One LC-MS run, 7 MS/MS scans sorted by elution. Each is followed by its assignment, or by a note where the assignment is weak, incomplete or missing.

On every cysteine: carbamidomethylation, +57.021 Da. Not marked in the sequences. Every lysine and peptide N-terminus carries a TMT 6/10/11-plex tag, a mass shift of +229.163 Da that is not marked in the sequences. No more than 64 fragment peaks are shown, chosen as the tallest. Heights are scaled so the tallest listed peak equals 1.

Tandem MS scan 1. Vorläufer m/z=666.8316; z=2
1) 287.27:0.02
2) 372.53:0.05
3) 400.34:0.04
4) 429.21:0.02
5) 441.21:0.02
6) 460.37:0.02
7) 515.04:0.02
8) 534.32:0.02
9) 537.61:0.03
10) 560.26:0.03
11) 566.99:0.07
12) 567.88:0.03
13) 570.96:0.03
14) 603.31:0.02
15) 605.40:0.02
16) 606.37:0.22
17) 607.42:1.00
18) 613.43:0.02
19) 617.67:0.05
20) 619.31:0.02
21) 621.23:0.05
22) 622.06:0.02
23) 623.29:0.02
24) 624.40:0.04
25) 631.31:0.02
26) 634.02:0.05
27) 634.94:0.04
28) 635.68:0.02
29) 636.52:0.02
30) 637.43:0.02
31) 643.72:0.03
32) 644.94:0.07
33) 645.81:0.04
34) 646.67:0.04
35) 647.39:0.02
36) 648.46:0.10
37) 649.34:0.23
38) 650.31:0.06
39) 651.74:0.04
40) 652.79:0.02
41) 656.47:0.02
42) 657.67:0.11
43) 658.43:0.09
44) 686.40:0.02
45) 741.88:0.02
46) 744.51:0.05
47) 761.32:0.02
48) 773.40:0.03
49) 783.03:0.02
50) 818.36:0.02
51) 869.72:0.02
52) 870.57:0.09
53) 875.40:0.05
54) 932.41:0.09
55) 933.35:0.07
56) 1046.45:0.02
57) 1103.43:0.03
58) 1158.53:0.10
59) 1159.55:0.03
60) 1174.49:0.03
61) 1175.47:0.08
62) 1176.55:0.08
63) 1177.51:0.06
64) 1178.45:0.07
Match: GICSGGGGGPER [firm, 99%]
Molecular formula: C50[13C]4H90N17[15N]O19S; Mass error: +2.4 ppm; Residues the ladder does not order: P10-E11
Ion assignments: y9 at 773.40, y11 at 1046.45, b2 at 400.34, b3 at 560.26, b4 at 647.39, b6 at 761.32, b7 at 818.36, b8 at 875.40, b9 at 932.41, b11 at 1158.53, a4 at 619.31, precursor-H2O 2+ at 657.67, b11 13C at 1159.55

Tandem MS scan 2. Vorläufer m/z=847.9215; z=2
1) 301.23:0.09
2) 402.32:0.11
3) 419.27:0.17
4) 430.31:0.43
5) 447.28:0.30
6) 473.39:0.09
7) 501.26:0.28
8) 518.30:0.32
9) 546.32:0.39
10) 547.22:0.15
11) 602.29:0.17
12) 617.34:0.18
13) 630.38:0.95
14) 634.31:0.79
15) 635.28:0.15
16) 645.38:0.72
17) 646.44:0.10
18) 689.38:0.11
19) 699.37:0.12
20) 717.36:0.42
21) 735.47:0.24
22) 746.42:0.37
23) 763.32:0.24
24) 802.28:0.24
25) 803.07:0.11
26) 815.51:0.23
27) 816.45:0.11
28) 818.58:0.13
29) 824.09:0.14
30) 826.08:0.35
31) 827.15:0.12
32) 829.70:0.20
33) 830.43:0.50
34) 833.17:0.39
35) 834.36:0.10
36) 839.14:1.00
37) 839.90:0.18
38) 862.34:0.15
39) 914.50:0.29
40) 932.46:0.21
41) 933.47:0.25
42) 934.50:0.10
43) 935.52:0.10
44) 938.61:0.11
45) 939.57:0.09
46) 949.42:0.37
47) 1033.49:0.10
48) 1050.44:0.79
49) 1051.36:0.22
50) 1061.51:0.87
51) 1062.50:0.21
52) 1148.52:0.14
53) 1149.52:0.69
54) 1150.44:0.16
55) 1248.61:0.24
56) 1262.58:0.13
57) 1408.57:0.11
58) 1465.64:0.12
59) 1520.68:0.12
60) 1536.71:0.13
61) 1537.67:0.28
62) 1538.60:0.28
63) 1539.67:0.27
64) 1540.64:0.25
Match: GCVVTSVESNSNGR [firm, 99%]
Molecular formula: C64[13C]4H116N21[15N]O26S; Mass error: +1.7 ppm; Residues the ladder does not order: S11-G13
Ion assignments: y5 at 547.22, y6 at 634.31, y7 at 763.32, y8 at 862.34, y9 at 949.42, y10 at 1050.44, y11 at 1149.52, y12 at 1248.61, y13 at 1408.57, b2 at 447.28, b3 at 546.32, b4 at 645.38, b5 at 746.42, b8 at 1061.51, b9 at 1148.52, b10 at 1262.58, b13 at 1520.68, y10-NH3 at 1033.49, b6-H2O at 815.51, b7-H2O at 914.50, a2 at 419.27, a3 at 518.30, a4 at 617.34, b7 or y9-NH3 at 932.46, precursor-H2O 2+ at 839.14, y6 13C at 635.28, b4 13C at 646.44, b6-H2O 13C at 816.45, y10 13C at 1051.36, b8 13C at 1062.50, y11 13C at 1150.44

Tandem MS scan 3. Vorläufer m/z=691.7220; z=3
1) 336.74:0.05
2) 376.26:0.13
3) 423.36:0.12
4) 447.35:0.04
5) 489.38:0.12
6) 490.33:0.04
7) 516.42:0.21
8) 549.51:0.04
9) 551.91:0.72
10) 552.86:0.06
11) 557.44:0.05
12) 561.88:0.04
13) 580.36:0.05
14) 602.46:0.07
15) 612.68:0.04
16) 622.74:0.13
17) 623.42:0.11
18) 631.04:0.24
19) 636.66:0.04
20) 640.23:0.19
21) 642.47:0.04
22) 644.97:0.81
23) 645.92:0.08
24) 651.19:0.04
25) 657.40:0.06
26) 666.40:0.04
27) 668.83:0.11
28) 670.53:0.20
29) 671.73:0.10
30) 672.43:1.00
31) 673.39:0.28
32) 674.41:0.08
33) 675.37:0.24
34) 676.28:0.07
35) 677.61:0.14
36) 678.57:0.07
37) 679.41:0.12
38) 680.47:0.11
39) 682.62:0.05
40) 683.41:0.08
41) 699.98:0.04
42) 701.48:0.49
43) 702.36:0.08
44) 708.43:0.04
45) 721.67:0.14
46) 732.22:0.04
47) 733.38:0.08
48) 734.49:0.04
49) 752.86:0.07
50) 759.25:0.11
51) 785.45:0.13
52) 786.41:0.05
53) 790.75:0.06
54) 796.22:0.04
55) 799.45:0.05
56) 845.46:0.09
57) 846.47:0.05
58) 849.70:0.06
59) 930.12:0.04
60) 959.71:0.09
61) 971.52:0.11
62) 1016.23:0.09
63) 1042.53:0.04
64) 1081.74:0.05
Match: AYPFHWAWLPQAK [firm, 99%]
Molecular formula: C98[13C]8H147N21[15N]2O20; Mass error: +1.9 ppm; Residues the ladder does not order: A1-F4, P10-Q11
Ion assignments: y1 at 376.26, y2 at 447.35, y4 at 672.43, y4 2+ at 336.74, y5 at 785.45, y6 at 971.52, y7 at 1042.53, y9 2+ at 683.41, b4 at 708.43, b5 at 845.46, b5 2+ at 423.36, b6 2+ at 516.42, b7 2+ at 551.91, b8 2+ at 644.97, b9 2+ at 701.48, y3-H2O at 557.44, y4 13C at 673.39, y5 13C at 786.41, b5 13C at 846.47

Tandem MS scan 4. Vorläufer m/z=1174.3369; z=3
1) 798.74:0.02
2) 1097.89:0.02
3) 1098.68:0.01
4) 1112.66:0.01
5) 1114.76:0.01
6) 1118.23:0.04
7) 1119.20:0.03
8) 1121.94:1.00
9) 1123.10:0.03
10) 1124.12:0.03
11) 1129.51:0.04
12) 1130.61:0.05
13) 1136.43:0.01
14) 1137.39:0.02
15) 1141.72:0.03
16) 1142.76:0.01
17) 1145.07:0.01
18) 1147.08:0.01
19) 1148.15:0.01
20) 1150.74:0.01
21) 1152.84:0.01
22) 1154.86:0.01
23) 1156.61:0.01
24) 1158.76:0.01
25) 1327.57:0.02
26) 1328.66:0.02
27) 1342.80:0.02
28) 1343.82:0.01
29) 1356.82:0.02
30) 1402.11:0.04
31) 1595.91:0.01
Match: IVGYFVSGCDPSIMGIGPVPAISGALKK [tentative, 60%] or anything else [tentative, 40%]
Ion assignments: y23 2+ at 1356.82, b20-H2O 2+ at 1129.51

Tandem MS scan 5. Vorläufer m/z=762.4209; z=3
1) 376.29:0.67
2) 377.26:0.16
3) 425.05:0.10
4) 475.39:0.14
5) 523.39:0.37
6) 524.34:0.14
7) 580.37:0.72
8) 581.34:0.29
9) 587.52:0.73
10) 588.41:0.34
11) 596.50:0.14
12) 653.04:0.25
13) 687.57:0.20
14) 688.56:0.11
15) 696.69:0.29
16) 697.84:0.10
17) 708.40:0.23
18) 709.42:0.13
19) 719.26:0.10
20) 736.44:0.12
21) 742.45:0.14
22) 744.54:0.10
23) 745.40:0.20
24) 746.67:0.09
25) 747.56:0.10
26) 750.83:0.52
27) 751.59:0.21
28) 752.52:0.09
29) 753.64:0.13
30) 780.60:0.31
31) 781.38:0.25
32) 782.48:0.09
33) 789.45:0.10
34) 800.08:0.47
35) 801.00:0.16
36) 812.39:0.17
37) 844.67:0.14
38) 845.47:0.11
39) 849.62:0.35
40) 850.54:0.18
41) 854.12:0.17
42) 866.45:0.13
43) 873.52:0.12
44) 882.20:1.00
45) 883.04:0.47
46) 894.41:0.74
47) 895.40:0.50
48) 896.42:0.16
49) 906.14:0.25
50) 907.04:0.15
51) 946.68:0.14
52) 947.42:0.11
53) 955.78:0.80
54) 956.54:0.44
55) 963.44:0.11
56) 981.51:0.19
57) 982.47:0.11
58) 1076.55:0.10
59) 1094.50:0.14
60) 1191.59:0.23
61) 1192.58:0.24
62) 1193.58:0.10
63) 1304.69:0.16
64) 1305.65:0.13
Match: MSWFLPTVLDTGQGFK [firm, 99%]
Molecular formula: C102[13C]8H167N21[15N]2O27S; Mass error: +3.4 ppm; Residues the ladder does not order: M1-L5, P6-V8, T11-G12
Ion assignments: y1 at 376.29, y2 at 523.39, y3 at 580.37, y4 at 708.40, y6 at 866.45, y7 at 981.51, y8 at 1094.50, y11 2+ at 696.69, b5 at 894.41, b8 at 1191.59, b8 2+ at 596.50, b9 at 1304.69, b9 2+ at 653.04, b12 2+ at 789.45, b14 2+ at 882.20, b15 2+ at 955.78, y8-H2O at 1076.55, b8-H2O 2+ at 587.52, b12-H2O 2+ at 780.60, b13-H2O 2+ at 844.67, b15-H2O 2+ at 946.68, y1 13C at 377.26, y2 13C at 524.34, y3 13C at 581.34, y4 13C at 709.42, b5 13C at 895.40, y7 13C at 982.47, b9 13C at 1305.65

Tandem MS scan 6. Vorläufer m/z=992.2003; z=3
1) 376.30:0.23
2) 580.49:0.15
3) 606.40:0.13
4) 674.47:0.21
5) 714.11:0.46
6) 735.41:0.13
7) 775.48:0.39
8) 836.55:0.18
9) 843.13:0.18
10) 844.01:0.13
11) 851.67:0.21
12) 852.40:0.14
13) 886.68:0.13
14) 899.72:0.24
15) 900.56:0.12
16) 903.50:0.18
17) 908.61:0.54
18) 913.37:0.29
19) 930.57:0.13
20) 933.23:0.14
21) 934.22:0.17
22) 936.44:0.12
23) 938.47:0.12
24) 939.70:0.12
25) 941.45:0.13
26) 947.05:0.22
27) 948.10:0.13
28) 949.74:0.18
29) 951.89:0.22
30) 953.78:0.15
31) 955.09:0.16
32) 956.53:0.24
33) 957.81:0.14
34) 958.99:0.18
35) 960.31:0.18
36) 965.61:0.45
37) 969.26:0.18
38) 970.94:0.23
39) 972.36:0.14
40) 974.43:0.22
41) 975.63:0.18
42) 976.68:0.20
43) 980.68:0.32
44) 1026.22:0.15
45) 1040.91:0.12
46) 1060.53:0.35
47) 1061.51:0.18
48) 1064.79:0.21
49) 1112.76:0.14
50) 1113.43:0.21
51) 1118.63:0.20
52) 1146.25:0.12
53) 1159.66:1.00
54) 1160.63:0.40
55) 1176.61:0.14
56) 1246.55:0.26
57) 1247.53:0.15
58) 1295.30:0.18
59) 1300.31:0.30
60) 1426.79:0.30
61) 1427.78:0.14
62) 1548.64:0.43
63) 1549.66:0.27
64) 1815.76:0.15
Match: YGSYNVFWTSNPGLPLLTEMVK [good, 90%]
Molecular formula: C134[13C]8H214N28[15N]2O37S; Mass error: +2.5 ppm; Residues the ladder does not order: Y1-V6, S10-N11, P12-G13, P15-L17, M20-V21
Ion assignments: y1 at 376.30, y3 at 606.40, y4 at 735.41, y5 at 836.55, y8 at 1159.66, y8 2+ at 580.49, y11 at 1426.79, y11 2+ at 714.11, b6 at 913.37, b7 at 1060.53, b8 at 1246.55, b9 2+ at 674.47, b11 at 1548.64, b13 2+ at 852.40, b14 at 1815.76, b14 2+ at 908.61, b21 2+ at 1300.31, b7 13C at 1061.51, y8 13C at 1160.63, b8 13C at 1247.53, y11 13C at 1427.78, b11 13C at 1549.66

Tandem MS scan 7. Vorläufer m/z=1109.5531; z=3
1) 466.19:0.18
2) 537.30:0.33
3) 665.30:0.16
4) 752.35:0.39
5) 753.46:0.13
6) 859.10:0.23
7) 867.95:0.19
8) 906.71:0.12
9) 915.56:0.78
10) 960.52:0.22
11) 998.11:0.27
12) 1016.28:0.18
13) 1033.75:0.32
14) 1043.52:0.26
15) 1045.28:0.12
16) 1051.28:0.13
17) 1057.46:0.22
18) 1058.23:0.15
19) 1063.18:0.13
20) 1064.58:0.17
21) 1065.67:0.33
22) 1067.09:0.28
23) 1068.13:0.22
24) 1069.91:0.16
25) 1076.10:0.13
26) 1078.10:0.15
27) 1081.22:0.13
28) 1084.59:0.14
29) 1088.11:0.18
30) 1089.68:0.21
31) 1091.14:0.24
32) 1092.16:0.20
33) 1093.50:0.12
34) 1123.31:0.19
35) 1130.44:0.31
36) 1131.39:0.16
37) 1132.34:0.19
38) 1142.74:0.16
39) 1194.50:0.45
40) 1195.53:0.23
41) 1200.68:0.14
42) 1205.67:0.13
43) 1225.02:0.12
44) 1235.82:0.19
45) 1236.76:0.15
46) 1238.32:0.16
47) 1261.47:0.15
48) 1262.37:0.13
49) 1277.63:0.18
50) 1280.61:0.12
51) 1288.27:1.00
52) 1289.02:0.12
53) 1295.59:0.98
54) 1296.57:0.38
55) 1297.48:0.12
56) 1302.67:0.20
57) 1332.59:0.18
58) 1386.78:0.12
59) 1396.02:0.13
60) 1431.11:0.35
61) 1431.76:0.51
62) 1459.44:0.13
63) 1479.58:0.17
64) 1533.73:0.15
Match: AGTCVLEYATPLQTLFAMSQYSQAGFSR [firm, 99%]
Molecular formula: C145[13C]4H229N36[15N]O45S2; Mass error: +1.8 ppm; Residues the ladder does not order: A1-E7, Y8-A9, P11-T14, Q20-Y21, G25-F26, S27-R28
Ion assignments: y4 at 466.19, y5 at 537.30, y6 at 665.30, y7 at 752.35, y9 at 1043.52, y10 at 1130.44, y11 at 1261.47, y12 at 1332.59, y13 at 1479.58, y19 2+ at 1067.09, b7 at 960.52, b9 at 1194.50, b10 at 1295.59, b14 2+ at 867.95, b16 2+ at 998.11, b17 2+ at 1033.75, b19 2+ at 1142.74, b21 2+ at 1288.27, b23 2+ at 1396.02, b24 2+ at 1431.11, b26 2+ at 1533.73, b10-H2O at 1277.63, b14-H2O 2+ at 859.10, b23-H2O 2+ at 1386.78, y8 or b15-H2O 2+ at 915.56, y7 13C at 753.46, y10 13C at 1131.39, b9 13C at 1195.53, y11 13C at 1262.37, b10 13C at 1296.57

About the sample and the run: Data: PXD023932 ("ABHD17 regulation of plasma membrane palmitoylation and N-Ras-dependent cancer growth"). Sample species: Homo sapiens. Conditions of this sample: strain: OCI-AML3; material: cells. Digested with trypsin. The technique used to fragment the peptides was CID. Fragment m/z values are accurate only to about 0.5.